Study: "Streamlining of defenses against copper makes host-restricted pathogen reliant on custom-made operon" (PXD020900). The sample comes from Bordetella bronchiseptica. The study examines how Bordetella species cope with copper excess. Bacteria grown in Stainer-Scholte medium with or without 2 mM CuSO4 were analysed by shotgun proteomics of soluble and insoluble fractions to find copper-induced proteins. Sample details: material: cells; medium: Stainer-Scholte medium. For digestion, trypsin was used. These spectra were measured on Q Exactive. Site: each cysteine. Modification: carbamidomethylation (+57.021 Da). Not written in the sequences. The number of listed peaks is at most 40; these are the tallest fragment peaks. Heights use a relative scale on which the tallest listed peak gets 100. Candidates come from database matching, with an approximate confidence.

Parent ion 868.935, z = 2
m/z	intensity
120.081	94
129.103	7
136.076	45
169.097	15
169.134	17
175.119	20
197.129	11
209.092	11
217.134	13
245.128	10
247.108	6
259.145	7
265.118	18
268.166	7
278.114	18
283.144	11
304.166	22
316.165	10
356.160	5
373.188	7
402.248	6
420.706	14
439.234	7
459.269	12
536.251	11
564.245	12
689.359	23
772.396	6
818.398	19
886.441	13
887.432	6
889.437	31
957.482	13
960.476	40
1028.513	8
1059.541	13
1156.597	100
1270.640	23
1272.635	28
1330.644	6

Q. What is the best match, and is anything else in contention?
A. VGFYNPVAAEGTENLR
Est. probability: 99%
Runners-up: -

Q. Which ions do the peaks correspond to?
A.
| m/z | ion |
|---|---|
| 120.081 | imm F |
| 129.103 | a(2) |
| 136.076 | imm Y |
| 169.134 | internal PV-CO |
| 175.119 | y(1) |
| 197.129 | internal PV |
| 268.166 | internal PVA |
| 278.114 | internal YN |
| 304.166 | b(3) |
| 402.248 | y(3) |
| 564.245 | b(5)-NH3 |
| 689.359 | y(6) |
| 818.398 | y(7) |
| 889.437 | y(8) |
| 960.476 | y(9) |
| 1059.541 | y(10) |
| 1156.597 | y(11) |
| 1270.640 | y(12) |